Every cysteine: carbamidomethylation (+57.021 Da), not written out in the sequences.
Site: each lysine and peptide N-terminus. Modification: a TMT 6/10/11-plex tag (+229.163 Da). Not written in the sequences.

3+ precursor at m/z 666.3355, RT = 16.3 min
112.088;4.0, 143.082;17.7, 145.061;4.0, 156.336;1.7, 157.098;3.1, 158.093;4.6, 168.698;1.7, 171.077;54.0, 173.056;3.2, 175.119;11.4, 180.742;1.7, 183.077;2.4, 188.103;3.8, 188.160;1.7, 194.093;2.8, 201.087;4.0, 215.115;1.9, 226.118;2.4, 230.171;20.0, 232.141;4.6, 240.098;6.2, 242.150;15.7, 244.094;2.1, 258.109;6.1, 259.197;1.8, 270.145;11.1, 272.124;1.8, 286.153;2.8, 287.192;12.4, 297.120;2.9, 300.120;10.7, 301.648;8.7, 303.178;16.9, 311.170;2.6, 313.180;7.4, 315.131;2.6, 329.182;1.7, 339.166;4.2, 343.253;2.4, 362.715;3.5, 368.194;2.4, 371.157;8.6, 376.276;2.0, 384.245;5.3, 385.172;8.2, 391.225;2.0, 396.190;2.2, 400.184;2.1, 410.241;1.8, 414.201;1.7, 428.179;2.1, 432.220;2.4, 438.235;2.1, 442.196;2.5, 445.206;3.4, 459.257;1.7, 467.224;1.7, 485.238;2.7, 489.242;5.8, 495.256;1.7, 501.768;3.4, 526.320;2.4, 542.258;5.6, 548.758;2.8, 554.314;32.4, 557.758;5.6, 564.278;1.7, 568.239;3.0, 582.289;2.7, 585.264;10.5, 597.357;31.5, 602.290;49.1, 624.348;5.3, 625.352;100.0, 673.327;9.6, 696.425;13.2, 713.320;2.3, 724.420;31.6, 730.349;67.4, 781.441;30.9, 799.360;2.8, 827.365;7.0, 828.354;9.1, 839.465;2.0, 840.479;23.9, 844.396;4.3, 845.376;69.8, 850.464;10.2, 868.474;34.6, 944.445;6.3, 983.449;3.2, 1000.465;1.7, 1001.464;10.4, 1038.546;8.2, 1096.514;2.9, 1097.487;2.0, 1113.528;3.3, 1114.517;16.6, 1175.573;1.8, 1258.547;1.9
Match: unknown
Measured neutral mass: 1995.985 Da

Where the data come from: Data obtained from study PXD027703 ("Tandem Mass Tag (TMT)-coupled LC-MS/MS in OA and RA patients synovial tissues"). Taxon: Homo sapiens. Synovial tissue lysed in SDT buffer (SDS, Tris, DTT), trypsin digestion, TMT labelling, high pH reversed-phase fractionation into fractions, LC-MS/MS on Q Exactive. Sample conditions: run type: fraction series; material: synovial tissue; mixed groups: rheumatoid arthritis pools and osteoarthritis pools; extract: high pH reversed-phase peptide fraction. Proteolysis: trypsin. Spectra from Q Exactive, fragmentation method HCD.